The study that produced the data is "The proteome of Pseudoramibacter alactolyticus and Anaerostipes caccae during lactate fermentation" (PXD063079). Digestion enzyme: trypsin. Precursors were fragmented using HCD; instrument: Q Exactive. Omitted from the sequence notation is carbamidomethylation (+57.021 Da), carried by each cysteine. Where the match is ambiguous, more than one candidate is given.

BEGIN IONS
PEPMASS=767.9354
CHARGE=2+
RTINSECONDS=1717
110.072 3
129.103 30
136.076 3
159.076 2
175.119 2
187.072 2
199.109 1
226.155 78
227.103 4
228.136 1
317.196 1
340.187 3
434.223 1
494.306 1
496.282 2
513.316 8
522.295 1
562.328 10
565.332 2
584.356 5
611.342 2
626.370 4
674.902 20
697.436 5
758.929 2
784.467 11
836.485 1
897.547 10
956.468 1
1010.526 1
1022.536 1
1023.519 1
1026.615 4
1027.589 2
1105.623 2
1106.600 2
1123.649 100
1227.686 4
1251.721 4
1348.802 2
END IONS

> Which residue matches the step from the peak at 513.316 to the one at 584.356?
Measured gap 71.040 versus residue mass 71.037: a match to alanine (A).

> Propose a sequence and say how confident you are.
GEPKPELSLAPVAAR (very strong, 99%)

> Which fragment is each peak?
1123.649 = y11, 226.155 = internal-PK, 674.902 = y13 2+, 784.467 = y8, 562.328 = y11 2+, 897.547 = y9, 513.316 = y5, 697.436 = y7, 584.356 = y6, 227.103 = internal-EP, 626.370 = y12 2+, 340.187 = internal-PEL, 758.929 = prec-H2O 2+, 159.076 = a2, 611.342 = internal-PELSLA, 1105.623 = y11-H2O, 175.119 = y1, 496.282 = y5-NH3, 187.072 = b2, 565.332 = internal-PKPEL, 1348.802 = y13, 317.196 = y3, 199.109 = internal-EP-CO

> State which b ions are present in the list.
b2.

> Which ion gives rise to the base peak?
For m/z 1123.649, the assignment is y11: the last 11 residues (PELSLAPVAAR), charge 1+.

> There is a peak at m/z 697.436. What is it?
m/z 697.436: y7, the last 7 residues (LAPVAAR), charge 1+.

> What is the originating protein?
Phosphoglycerate kinase (pgk, B0MGD2, Anaerostipes caccae), residues 66 to 80.